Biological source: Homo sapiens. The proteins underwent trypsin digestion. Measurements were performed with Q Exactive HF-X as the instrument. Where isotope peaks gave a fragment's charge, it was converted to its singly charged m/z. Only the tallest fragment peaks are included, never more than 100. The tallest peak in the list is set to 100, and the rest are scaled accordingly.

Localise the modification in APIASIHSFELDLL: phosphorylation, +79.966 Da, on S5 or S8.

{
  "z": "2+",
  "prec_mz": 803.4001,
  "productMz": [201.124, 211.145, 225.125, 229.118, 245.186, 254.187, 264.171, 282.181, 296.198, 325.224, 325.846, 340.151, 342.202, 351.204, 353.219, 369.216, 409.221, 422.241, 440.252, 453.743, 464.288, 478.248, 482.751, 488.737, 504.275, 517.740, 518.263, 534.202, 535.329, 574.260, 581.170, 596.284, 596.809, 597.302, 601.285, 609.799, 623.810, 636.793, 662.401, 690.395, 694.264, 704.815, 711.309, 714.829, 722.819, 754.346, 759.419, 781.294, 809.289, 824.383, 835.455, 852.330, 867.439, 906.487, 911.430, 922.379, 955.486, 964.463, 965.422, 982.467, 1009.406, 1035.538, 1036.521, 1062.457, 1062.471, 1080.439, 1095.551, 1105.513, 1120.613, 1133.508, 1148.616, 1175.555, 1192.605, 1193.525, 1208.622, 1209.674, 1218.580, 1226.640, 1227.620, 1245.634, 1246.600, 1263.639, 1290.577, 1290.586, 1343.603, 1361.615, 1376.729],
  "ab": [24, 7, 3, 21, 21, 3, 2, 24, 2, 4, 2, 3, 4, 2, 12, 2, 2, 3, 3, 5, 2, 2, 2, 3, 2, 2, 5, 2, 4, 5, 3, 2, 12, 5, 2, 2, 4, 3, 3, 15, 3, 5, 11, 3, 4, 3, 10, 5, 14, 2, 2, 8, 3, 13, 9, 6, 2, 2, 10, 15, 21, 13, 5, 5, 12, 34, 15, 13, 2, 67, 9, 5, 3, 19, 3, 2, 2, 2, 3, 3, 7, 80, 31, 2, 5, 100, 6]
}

Result: site S8, APIASIHS(ph)FELDLL. b5 at 440.252 and b7 at 690.395: consistent with S8, not with S5.

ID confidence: 98%
Labelled peaks:
int. SI: 201.12
int. PI: 211.15
int. LD: 229.12
y2: 245.19
a3: 254.19
b3-H2O: 264.17
b3: 282.18
a4: 325.22
y3-H2O: 342.20
b4: 353.22
int. PIAS: 369.22
int. ASIH: 409.22
b5-H2O: 422.24
b5: 440.25
b9-H3PO4++: 453.74
y8-H3PO4++: 478.25
b10-H3PO4++: 518.26
b6-H2O: 535.33
a7: 662.40
b7: 690.40
b8-H3PO4: 759.42
b9-H3PO4: 906.49
y8-H3PO4: 955.49
a10: 1105.51
b10: 1133.51
b11-H3PO4: 1148.62
y11-H3PO4: 1226.64
b11: 1246.60
b12-H3PO4: 1263.64
b12-H2O: 1343.60
b12: 1361.62
b13-H3PO4: 1376.73